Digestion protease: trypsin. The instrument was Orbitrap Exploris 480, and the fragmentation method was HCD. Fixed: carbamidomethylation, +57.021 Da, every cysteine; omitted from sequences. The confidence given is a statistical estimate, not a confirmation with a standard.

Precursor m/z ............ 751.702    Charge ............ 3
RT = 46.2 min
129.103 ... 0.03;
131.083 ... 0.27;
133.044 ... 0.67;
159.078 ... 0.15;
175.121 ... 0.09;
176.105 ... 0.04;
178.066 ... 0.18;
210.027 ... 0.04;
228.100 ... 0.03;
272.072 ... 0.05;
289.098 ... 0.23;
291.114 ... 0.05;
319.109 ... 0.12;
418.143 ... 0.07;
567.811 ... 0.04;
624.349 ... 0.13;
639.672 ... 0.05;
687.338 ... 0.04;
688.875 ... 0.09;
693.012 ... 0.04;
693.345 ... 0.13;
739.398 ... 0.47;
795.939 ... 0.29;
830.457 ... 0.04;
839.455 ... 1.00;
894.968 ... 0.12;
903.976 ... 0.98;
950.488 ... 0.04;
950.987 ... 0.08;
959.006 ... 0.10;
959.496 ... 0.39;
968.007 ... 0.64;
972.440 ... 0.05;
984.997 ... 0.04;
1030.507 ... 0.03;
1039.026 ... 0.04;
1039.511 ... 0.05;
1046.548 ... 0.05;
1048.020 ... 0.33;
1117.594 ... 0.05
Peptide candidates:
- SACQESLTELAFQNETLRR - 99%
PTMs: only the fixed ones | Share of listed intensity explained: 88% | Backbone bonds with an ion: 10 of 18 | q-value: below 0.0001 | Measured neutral mass: 2252.084 Da
Peak annotations: 839.46 = y(14)²⁺ | 903.98 = y(15)²⁺ | 133.04 = immonium C(cam) | 968.01 = y(16)²⁺ | 739.40 = y(12)²⁺ | 959.50 = y(16)-NH3²⁺ | 1048.02 = y(17)²⁺ | 795.94 = y(13)²⁺ | 131.08 = a(2) | 289.10 = CQ internal | 159.08 = b(2) | 624.35 = y(10)²⁺ | 894.97 = y(15)-H2O²⁺ | 319.11 = b(3) | 959.01 = y(16)-H2O²⁺ | 688.88 = y(11)²⁺ | 175.12 = y(1) | 418.14 = CQE internal | 1039.51 = y(17)-NH3²⁺ | 1117.59 = y(9)-NH3 | 1046.55 = y(8)-NH3 | 291.11 = a(3) | 1039.03 = y(17)-H2O²⁺ | 830.46 = y(14)-H2O²⁺ | 567.81 = y(9)²⁺